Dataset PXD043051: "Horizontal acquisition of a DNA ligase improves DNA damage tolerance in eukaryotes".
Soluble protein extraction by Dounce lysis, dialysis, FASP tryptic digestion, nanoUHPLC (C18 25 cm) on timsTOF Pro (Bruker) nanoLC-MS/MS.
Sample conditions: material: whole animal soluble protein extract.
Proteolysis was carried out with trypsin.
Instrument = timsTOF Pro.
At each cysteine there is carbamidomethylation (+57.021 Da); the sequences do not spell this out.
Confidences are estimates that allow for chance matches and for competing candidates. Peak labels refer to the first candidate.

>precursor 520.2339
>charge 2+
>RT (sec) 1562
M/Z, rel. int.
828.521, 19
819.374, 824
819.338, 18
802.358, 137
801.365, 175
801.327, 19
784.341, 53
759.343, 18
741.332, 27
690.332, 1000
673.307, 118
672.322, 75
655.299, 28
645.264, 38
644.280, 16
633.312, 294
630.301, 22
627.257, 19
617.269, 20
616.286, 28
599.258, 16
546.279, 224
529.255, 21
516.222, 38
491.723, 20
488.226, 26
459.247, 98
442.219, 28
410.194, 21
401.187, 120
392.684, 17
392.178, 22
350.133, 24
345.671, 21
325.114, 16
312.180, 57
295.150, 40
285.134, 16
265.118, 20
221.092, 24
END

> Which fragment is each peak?
312.180 y2+ +HR; 459.247 y3+ +F; 546.279 y4+ +S; 633.312 y5+ +S; 690.332 y6+ +G; 345.671 y6++; 819.374 y7+ +E; 410.194 y7++; 491.723 y8++ +Y; 221.092 b2+ +GY; 350.133 b3+ +E; 295.150 y2-NH3+; 442.219 y3-NH3+; 529.255 y4-NH3+; 616.286 y5-NH3+; 672.322 y6-H2O+; 673.307 y6-NH3+; 801.365 y7-H2O+; 401.187 y7-H2O++; 285.134 internal-FH

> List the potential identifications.
GYEGSSFHR
Probability correct: 99%
Lower-ranked matches: none

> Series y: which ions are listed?
y2, y3, y4, y5, y6, y7 and y8.